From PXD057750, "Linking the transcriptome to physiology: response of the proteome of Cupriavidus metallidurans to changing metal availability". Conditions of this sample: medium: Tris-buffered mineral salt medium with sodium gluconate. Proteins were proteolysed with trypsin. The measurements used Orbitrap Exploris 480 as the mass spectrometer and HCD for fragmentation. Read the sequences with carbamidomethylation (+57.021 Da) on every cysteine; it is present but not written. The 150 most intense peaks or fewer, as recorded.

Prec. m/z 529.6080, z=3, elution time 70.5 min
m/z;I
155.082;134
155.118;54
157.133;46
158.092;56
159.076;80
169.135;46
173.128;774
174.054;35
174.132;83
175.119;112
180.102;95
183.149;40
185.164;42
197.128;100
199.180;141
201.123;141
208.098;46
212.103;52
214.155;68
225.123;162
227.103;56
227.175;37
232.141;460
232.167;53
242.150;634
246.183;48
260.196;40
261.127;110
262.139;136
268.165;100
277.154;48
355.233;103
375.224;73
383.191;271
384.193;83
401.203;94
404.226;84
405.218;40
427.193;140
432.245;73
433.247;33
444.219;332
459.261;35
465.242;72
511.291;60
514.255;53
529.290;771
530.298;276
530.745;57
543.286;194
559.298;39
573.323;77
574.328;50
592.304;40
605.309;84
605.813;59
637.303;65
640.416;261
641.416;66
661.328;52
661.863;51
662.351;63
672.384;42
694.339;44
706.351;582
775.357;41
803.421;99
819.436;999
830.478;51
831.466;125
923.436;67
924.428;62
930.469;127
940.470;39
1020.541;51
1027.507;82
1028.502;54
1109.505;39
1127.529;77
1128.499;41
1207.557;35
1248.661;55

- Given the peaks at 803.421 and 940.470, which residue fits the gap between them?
  It works out to 137.049, which fits histidine (H) (residue mass 137.059).

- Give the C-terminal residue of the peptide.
  The residue is lysine (K).

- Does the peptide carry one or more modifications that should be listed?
  Yes. Mods: oxidation on M4.

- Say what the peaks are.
  173.128 a2; 174.132 a2 isotope; 201.123 b2; 260.196 y2; 514.255 y9++; 605.309 y11-CH4SO++; 605.813 y11-CH4SO++ isotope; 637.303 y11++; 803.421 y7; 923.436 y8-NH3; 940.470 y8; 1027.507 y9; 1028.502 y9 isotope; 1109.505 b10-H2O; 1127.529 b10

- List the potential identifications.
  TVIM(ox)VSHDIDEAIK
Probability: 0.99

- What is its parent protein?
  Quaternary amine transport ATP-binding protein (Rmet_0802, Q1LQ88), residues 193 to 206.